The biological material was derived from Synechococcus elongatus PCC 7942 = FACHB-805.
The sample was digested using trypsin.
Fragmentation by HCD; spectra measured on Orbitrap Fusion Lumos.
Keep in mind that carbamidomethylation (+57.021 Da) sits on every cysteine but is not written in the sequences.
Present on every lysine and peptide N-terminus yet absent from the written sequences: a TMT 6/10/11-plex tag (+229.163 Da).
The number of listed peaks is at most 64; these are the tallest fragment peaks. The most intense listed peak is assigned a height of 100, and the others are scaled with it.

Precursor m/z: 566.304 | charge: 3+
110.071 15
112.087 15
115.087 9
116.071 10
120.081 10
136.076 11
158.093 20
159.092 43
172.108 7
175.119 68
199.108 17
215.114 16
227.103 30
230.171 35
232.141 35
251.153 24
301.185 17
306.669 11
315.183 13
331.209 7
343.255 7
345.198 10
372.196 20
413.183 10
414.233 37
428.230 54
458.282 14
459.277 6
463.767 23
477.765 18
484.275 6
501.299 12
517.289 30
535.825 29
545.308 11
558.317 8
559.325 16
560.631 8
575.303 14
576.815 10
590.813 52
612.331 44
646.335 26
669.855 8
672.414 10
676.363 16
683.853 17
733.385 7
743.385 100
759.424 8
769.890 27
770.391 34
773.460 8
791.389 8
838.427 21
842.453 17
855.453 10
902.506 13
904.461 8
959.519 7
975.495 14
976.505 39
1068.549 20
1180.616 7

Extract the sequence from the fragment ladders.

Precursor record: m/z 566.304 | charge 3+ | neutral mass 1695.890 Da.

y series, read from the C-terminus, starting from water plus a proton (19.018):
y1 175.119: +156.101 = R
y2 232.141: +57.022 = G
y3 331.209: +99.068 = V
y4 517.289: +186.080 = W
y5 646.335: +129.046 = E
y6 743.385: +97.050 = P
y7 842.453: +99.068 = V
y9 1068.549: +226.096 = possibly E + P
MH+ minus the last y ion: 628.35 = an open gap

We read the b series from the N-terminus, starting from a proton (1.007):
b1 345.198: +344.191 = D with the terminal +229.16
b2 501.299: +156.101 = R
b(n) 855.453: +354.154 = an open gap
b(n) 1180.616: +325.163 = an open gap

b 501.299 plus y 1068.549 differs from the neutral mass plus two protons by 128.06 = Q

Together the steps give DRQ{226.096}VPEWVGR, with each open stretch written as its mass.

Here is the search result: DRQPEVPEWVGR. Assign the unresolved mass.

PE accounts for the 226.096 gap (calc. 226.095).
Calculated mass 1695.890 Da; observed 1695.890 Da.

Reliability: near certain, 99%
Interpreted peaks: Imm-R-NH3 (112.087) | y1-NH3+ (158.093) | Imm-W (159.092) | y1+ (175.119) | internal PE-CO (199.108) | y2-NH3+ (215.114) | internal PE (227.103) | tag ion (230.171) | y2+ (232.141) | b2++ (251.153) | b3-NH3++ (306.669) | b3++ (315.183) | y3+ (331.209) | b1+ (345.198) | y6++ (372.196) | internal PEW (413.183) | b5++ (428.230) | b6++ (477.765) | b2-NH3+ (484.275) | b2+ (501.299) | y4+ (517.289) | precursor-NH3+++ (560.631) | b8++ (590.813) | b3-NH3+ (612.331) | y5+ (646.335) | b9++ (683.853) | b10++ (733.385) | y6+ (743.385) | b5-NH3+ (838.427) | y7+ (842.453) | b5+ (855.453) | y9+ (1068.549) | b8+ (1180.616)